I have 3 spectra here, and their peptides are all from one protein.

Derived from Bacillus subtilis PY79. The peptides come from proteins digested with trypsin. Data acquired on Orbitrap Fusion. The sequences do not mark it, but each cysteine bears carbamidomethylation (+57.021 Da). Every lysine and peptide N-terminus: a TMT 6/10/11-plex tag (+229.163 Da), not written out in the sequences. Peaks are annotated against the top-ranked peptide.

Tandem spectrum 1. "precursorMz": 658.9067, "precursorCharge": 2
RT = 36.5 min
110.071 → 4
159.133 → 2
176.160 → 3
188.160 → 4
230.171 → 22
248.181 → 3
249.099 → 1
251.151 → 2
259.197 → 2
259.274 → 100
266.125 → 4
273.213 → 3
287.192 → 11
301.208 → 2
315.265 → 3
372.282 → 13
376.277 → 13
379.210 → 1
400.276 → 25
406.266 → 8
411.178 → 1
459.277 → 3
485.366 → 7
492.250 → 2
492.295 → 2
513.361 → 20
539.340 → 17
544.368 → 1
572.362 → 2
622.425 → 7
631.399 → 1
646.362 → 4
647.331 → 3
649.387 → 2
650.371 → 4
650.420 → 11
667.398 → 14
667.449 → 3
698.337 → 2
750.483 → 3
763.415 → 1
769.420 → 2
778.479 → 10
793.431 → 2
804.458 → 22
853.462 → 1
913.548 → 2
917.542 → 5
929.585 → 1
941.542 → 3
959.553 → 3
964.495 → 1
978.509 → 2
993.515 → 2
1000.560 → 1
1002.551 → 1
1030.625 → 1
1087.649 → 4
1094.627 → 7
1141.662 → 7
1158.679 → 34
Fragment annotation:
- 110.071: imm H
- 230.171: tag ion
- 251.151: internal-IH
- 259.197: a1
- 266.125: internal-HQ
- 287.192: b1
- 372.282: a2
- 376.277: y1
- 379.210: internal-IHQ
- 400.276: b2
- 459.277: y5^2
- 485.366: a3
- 492.295: internal-LIHQ
- 513.361: b3
- 539.340: y2
- 622.425: a4
- 649.387: y3-18
- 650.371: y3-17
- 650.420: b4
- 667.398: y3
- 750.483: a5
- 778.479: b5
- 804.458: y4
- 913.548: a6
- 917.542: y5
- 941.542: b6
- 1030.625: y6
Possible identities:
- GLIHQYK [99%]

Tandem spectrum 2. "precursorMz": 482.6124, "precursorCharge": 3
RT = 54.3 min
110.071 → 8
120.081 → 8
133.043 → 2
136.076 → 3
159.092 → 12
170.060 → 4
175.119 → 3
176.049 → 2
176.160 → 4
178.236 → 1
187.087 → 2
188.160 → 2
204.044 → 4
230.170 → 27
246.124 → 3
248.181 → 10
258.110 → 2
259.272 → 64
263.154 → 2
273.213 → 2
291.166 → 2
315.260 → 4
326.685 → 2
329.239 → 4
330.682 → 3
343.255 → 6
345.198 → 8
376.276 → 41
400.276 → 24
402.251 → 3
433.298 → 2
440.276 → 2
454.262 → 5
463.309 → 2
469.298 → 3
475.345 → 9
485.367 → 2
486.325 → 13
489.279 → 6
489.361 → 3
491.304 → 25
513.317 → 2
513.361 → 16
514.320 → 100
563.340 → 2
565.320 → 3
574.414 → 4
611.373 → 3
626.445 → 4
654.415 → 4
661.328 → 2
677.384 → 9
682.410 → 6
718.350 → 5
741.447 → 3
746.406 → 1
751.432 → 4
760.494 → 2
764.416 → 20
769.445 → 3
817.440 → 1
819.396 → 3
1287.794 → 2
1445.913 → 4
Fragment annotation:
- 159.092: imm W
- 230.170: tag ion
- 315.260: a1
- 330.682: y3-17^2
- 343.255: b1
- 376.276: y1
- 400.276: b2
- 486.325: a3
- 491.304: y2
- 514.320: b3
- 611.373: b4
- 654.415: a5
- 677.384: y3
- 682.410: b5
- 741.447: a6
- 746.406: y4-18
- 751.432: b6-18
- 764.416: y4
- 769.445: b6
- 817.440: y5-18
Possible identities:
- IGNPASWDK [99%]

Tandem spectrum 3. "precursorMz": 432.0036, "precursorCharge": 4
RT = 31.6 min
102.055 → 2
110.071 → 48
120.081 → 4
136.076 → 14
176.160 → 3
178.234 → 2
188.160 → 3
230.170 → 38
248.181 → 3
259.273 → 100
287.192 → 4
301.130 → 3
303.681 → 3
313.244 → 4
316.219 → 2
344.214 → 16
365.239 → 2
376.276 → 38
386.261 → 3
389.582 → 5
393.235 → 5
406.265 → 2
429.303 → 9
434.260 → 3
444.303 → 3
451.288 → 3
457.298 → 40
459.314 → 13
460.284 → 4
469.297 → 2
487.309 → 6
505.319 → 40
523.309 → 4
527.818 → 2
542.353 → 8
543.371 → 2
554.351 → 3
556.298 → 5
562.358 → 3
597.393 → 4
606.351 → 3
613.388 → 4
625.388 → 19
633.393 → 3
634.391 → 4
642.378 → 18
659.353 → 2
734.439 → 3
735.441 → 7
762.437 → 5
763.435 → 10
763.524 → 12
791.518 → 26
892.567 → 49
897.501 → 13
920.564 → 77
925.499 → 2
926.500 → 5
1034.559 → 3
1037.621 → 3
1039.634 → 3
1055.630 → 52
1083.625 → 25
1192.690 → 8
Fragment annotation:
- 102.055: imm E
- 110.071: imm H
- 120.081: imm F
- 136.076: imm Y
- 230.170: tag ion
- 287.192: b1
- 376.276: y1
- 406.265: a2
- 434.260: b2
- 487.309: y2-18
- 505.319: y2
- 642.378: y3
- 763.524: a3
- 791.518: b3
- 892.567: a4
- 920.564: b4
- 1055.630: a5
- 1083.625: b5
Possible identities:
- GFKEYHEK [99%]

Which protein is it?
Threonine synthase (thrC, P04990).

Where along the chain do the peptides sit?
GLIHQYK (4-10), GFKEYHEK (196-203), IGNPASWDK (240-248).

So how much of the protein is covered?
24 of 352 amino acid residues (7%).